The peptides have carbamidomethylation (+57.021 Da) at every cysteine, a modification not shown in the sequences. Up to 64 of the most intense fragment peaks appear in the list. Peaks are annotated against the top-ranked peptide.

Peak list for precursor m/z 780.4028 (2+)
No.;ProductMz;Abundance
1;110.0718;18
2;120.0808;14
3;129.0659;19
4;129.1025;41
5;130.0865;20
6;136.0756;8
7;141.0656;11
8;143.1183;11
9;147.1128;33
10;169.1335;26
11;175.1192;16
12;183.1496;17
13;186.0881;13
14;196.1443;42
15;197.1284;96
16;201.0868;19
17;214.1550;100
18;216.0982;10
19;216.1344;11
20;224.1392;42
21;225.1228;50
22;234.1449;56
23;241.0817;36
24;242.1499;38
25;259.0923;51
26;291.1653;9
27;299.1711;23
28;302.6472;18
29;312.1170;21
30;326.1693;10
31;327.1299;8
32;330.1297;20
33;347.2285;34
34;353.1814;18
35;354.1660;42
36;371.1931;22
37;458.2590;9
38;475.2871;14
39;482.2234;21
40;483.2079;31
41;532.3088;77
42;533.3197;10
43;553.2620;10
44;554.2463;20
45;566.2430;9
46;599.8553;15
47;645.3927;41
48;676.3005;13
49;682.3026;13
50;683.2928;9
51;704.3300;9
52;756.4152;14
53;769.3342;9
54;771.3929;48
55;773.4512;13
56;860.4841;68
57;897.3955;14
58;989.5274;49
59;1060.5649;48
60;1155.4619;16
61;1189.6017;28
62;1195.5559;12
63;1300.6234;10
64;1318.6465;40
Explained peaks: 129.10 y1-H2O, 130.09 y1-NH3, 147.11 y1, 186.09 internal-GQ, 201.09 internal-EA, 214.16 a2, 216.10 internal-SQ, 216.13 y2-H2O, 224.14 b2-H2O, 225.12 b2-NH3, 234.14 y2, 241.08 internal-EE-H2O, 242.15 b2, 259.09 internal-EE, 299.17 internal-QLG, 312.12 internal-EEA-H2O, 330.13 internal-EEA, 347.23 y3, 353.18 b3-H2O, 354.17 b3-NH3, 371.19 b3, 458.26 y4-NH3, 475.29 y4, 482.22 b4-H2O, 483.21 b4-NH3, 532.31 y5, 553.26 b5-H2O, 554.25 b5-NH3, 645.39 y6, 682.30 b6-H2O, 683.29 b6-NH3, 769.33 b7-H2O, 771.39 precursor-H2O^2+, 773.45 y7, 860.48 y8, 897.40 b8-H2O, 989.53 y9, 1060.56 y10, 1189.60 y11, 1195.56 b11-H2O, 1318.65 y12
Rank 1: QLEEAESQLGQLSK (very strong)
Modified residues: none
Elemental formula: C65H110N18O26
Precursor error: +4.6 ppm
Matched intensity: 75%
Cleavages seen: 12 of 13
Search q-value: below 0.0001
Protein match: Myosin heavy chain (EmuJ_000920900, A0A068YE18)
Protein positions: 1277-1290
Measured neutral mass: 1558.791 Da
Order not shown by the fragments: Q1-L2

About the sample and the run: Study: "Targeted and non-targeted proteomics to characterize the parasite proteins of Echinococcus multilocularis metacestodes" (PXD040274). The sample was obtained from Echinococcus multilocularis. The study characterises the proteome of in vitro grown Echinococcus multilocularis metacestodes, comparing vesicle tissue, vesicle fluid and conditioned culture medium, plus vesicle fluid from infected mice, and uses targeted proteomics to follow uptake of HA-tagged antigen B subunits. Conditions of this sample: material: metacestode vesicle tissue; method: nanoLC C18, Q Exactive, data-dependent label-free. Enzyme used for proteolysis: trypsin. Note that fragmentation was by HCD.